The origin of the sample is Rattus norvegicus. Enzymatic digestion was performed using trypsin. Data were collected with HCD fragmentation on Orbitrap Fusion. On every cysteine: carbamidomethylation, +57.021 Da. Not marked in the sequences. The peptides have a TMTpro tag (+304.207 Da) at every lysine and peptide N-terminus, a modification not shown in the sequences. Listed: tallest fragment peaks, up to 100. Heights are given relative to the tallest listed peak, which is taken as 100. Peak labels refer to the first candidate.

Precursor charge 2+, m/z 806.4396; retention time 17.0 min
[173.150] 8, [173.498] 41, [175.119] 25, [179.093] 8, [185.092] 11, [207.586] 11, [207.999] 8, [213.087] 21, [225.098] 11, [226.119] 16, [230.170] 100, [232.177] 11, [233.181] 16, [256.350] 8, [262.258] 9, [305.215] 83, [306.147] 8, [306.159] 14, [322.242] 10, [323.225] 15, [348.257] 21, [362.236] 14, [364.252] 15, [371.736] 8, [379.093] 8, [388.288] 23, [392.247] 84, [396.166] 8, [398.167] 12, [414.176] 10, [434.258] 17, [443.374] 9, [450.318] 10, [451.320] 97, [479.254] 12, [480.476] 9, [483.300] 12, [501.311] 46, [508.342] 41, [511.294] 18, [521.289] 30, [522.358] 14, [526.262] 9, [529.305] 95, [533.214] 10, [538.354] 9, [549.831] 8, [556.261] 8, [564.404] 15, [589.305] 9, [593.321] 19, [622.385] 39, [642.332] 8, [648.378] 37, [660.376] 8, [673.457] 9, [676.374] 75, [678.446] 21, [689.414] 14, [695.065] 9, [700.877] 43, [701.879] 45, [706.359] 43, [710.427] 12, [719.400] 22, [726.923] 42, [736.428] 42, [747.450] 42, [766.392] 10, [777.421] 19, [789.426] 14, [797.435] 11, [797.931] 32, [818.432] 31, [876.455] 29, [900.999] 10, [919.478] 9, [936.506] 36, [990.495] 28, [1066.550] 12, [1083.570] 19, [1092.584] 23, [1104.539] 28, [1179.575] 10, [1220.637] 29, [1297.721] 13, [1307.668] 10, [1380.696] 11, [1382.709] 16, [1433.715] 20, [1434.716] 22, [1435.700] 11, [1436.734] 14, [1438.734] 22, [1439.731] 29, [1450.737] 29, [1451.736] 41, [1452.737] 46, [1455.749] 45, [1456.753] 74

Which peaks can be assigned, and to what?
m/z 451.320: y1
m/z 508.342: y2
m/z 622.385: y3
m/z 736.428: y4
m/z 936.506: y6
m/z 1083.570: y7
m/z 1220.637: y8
m/z 392.247: b1
m/z 529.305: b2
m/z 676.374: b3
m/z 876.455: b5
m/z 990.495: b6
m/z 1104.539: b7
m/z 719.400: y4-NH3
m/z 919.478: y6-NH3
m/z 1066.550: y7-NH3
m/z 511.294: b2-H2O
m/z 364.252: a1
m/z 501.311: a2
m/z 648.378: a3
m/z 797.435: p-H2O++
m/z 797.931: p-NH3++
m/z 396.166: int. HFE-H2O
m/z 414.176: int. HFE
m/z 305.215: cleaved tag

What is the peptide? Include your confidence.
* SHFEANNGK - secure